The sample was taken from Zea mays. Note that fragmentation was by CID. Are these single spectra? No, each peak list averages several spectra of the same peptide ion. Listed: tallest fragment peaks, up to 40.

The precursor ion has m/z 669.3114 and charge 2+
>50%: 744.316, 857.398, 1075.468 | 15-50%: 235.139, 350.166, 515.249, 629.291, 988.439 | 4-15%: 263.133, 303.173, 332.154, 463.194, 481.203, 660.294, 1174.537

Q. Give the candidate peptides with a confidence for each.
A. YVSMIDNPDQR
Certainty: confident

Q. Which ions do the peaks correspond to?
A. 303.173 y2 +QR, 515.249 y4 +PD, 629.291 y5 +N, 744.316 y6 +D, 857.398 y7 +I, 988.439 y8 +M, 1075.468 y9 +S, 1174.537 y10 +V, 263.133 b2 +YV, 350.166 b3 +S, 481.203 b4 +M, 332.154 b3-H2O, 463.194 b4-H2O, 235.139 a2, 660.294 precursor-H2O^2

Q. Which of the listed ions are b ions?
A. b2, b3 and b4.

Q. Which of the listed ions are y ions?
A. y2, y4, y5, y6, y7, y8, y9 and y10.

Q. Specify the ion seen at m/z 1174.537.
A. The annotation at m/z 1174.537 is y10, which stands for the last 10 residues (VSMIDNPDQR), charge 1+.